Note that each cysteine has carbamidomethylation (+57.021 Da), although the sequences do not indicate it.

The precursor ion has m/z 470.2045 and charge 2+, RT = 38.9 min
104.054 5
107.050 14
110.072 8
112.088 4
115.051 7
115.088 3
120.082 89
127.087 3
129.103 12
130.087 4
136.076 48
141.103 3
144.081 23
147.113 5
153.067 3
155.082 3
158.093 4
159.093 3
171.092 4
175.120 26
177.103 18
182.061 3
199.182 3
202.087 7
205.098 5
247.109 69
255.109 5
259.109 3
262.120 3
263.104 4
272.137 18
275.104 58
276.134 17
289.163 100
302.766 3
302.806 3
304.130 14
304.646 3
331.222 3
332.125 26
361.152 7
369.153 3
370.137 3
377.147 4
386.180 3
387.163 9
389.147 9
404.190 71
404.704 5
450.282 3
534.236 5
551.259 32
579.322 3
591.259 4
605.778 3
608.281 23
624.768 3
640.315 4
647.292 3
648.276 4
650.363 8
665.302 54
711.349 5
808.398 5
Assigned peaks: 175.120 [y1 +R], 289.163 [y2 +N], 404.190 [y3 +D], 551.259 [y4 +F], 276.134 [y4++], 608.281 [y5 +G], 304.646 [y5++], 665.302 [y6 +G], 275.104 [b2 +(-17.03)-QY], 332.125 [b3 +G], 389.147 [b4 +G], 158.093 [y1-NH3], 272.137 [y2-NH3], 386.180 [y3-H2O], 387.163 [y3-NH3], 534.236 [y4-NH3], 591.259 [y5-NH3], 647.292 [y6-H2O], 648.276 [y6-NH3], 247.109 [a2], 304.130 [a3], 361.152 [a4], 115.051 [int(GG)], 177.103 [int(GF-CO)], 205.098 [int(GF)], 262.120 [int(GGF)], 263.104 [int(FD)], 377.147 [int(FDN)], 112.088 [imm. R-NH3], 120.082 [imm. F], 136.076 [imm. Y]
Likeliest peptide: (-17.03)-QYGGFDNR
Confidence: 99%
PTMs: cyclisation to pyroglutamate on the N-terminus | Calculated monoisotopic mass: 938.3882 Da | Precursor mass error: +6.6 ppm | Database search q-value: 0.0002 | Observed mass: 938.394 Da

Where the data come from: Species listed for the study: Mus musculus and Rattus norvegicus. Multi-epitope affinity purifications with many antibodies against synaptic proteins, using solubilized mouse brain membranes, were analysed by label-free MS to map trans-synaptic protein networks; IgG and target-knockout APs serve as negative controls. Knockdown of the tetraspanin T178B in cultured neurons tested its role in the Neurexin-T178-PTPR core module. Proteolytic enzyme: trypsin. For these spectra the fragmentation method was HCD.